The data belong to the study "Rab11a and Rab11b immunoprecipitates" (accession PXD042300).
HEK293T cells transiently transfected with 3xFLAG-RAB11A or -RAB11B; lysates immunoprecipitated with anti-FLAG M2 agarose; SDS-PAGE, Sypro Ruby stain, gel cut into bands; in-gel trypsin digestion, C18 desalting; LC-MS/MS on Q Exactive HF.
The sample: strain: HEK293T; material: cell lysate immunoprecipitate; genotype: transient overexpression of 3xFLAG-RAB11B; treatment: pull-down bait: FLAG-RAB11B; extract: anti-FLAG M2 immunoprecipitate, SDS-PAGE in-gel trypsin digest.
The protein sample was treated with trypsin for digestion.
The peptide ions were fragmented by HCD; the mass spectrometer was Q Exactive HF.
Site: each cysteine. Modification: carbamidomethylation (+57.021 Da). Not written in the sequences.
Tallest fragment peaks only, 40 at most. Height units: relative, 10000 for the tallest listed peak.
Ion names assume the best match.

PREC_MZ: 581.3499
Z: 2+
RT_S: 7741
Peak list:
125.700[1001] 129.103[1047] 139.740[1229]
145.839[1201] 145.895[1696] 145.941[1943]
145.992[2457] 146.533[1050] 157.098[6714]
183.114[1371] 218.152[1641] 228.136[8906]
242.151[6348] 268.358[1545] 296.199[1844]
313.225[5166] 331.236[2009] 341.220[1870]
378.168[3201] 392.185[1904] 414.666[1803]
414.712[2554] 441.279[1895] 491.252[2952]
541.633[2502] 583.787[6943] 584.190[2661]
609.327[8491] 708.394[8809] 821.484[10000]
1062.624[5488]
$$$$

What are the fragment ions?
y7 (821.484) | b3 (228.136) | y6 (708.394) | y5 (609.327) | b2 (157.098) | int. GAL (242.151) | y10 (1062.624) | y3-H2O (313.225) | int. VYD (378.168) | int. LVYD (491.252) | y3 (331.236) | int. YDI (392.185) | b4 (341.220) | y2 (218.152) | a2 (129.103)

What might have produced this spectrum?
VGALLVYDIAK
Match probability: 99%